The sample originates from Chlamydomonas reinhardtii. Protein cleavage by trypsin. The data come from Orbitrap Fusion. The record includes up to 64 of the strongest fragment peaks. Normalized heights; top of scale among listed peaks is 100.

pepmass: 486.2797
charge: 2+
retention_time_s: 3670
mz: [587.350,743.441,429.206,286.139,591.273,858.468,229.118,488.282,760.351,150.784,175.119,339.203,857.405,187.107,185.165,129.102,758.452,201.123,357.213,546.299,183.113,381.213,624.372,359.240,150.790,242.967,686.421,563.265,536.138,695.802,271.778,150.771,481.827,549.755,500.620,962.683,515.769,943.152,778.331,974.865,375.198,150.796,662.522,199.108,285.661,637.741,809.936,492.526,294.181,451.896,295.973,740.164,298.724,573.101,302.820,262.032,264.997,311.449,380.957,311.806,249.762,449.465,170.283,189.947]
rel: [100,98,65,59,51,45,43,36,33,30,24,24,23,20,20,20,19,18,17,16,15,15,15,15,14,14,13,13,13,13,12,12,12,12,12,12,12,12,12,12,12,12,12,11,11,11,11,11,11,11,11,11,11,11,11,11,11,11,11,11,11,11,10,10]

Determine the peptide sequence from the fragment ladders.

Precursor neutral mass is 970.545 Da (m/z 486.2797, charge state 2+).

y series | from C-terminus | start H2O + H+ (19.018):
y1 175.119: +156.101 = R
y3 359.240: +184.121 = a gap that could be A + L/I
y4 488.282: +129.042 = E
y5 587.350: +99.068 = V
y6 686.421: +99.071 = V
y7 743.441: +57.020 = G
y8 858.468: +115.027 = D
Delta (MH+ - last y): 113.08 = L/I

The b ladder begins at 1.007 (a proton) and is read from the N-terminus:
b2 229.118: +228.111 = a gap that could be D + L/I, or E + V, or M + P
b3 286.139: +57.021 = G

That gives LDGVVE{184.121}R; these steps do not settle the rest. L = Leu or Ile.

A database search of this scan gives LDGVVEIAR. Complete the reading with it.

IA weighs 184.121, for the gap of 184.121.
Calculated mass 970.545 Da; observed 970.545 Da.

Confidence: confident
Matched peaks:
m/z 175.12: y1
m/z 359.24: y3
m/z 488.28: y4
m/z 587.35: y5
m/z 294.18: y5++
m/z 686.42: y6
m/z 743.44: y7
m/z 858.47: y8
m/z 229.12: b2
m/z 286.14: b3
m/z 201.12: a2